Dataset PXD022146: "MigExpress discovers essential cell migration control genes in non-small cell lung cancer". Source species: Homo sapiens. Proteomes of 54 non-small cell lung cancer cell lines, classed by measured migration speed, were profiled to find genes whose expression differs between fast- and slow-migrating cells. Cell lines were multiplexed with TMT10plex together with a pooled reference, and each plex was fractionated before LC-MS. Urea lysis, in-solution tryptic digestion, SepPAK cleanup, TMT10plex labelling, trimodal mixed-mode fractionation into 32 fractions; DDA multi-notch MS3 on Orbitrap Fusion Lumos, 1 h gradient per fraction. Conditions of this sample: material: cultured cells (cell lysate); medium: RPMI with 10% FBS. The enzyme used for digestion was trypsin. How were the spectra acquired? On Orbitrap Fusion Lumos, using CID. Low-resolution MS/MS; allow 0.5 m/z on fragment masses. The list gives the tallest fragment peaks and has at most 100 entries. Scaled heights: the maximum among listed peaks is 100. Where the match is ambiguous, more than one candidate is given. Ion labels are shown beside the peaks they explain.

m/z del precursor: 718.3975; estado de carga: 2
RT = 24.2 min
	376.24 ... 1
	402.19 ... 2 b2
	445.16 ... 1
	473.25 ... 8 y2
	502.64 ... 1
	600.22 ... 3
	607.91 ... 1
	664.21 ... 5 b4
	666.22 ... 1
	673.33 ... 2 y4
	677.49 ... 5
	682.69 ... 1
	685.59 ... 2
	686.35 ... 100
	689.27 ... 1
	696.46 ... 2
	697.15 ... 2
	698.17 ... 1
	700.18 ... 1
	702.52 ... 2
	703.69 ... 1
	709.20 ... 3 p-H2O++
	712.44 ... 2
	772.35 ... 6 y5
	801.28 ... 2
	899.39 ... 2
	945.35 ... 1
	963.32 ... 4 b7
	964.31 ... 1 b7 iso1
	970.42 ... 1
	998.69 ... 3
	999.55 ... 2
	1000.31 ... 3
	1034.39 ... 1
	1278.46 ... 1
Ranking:
1) (tmt)-GDM(ox)DVSLPK(tmt) (prob. 80%)
2) (tmt)-GDM(ox)DISVPK(tmt) (prob. 5%)
More than one peptide fits the precursor and some of the fragments.
Measured neutral mass: 1434.780 Da